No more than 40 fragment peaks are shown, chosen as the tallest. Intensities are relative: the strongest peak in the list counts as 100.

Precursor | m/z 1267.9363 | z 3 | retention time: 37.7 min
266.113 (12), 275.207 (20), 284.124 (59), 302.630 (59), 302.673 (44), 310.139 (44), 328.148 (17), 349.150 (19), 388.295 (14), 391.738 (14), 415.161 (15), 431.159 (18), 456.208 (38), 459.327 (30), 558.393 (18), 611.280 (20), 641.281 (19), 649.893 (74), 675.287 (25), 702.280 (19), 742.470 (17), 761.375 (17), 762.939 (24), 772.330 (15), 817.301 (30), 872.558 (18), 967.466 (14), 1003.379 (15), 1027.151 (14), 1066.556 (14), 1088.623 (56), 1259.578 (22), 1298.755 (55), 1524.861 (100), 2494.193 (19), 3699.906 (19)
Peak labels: 266.113 -> b(3)-NH3, 275.207 -> y(2), 284.124 -> int PEG, 310.139 -> int PTE-H2O, 328.148 -> int PTE, 388.295 -> y(3), 431.159 -> int PEGM(+15.99), 456.208 -> int PTEQ, 459.327 -> y(4), 558.393 -> y(5), 641.281 -> b(6), 649.893 -> y(12)(2+), 675.287 -> int PEGM(+15.99)LM, 702.280 -> int PTEQMD, 762.939 -> y(14)(2+), 772.330 -> b(7), 872.558 -> y(8), 1088.623 -> y(10), 1298.755 -> y(12), 1524.861 -> y(14)
Putative peptide: ANPTEQMDDSVGVEEPEGM(+15.99)LMPEPISESQVVALKK with an M+1 precursor - 45%; ANPTEQMDDSVGVEEPEGMLM(+15.99)PEPISESQVVALKK with an M+1 precursor - 40%
The site of the modification is ambiguous.
Observed mass: 3800.787 Da (M+1 peak)

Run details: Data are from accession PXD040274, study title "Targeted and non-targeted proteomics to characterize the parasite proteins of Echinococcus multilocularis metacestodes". The sample was obtained from Echinococcus multilocularis. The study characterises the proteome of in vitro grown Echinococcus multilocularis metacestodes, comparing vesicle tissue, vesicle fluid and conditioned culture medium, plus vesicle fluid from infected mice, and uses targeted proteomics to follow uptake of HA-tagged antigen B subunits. Recorded for this sample: material: metacestode vesicle tissue; method: nanoLC C18, Q Exactive, data-dependent label-free. The digestion used trypsin. These are HCD spectra.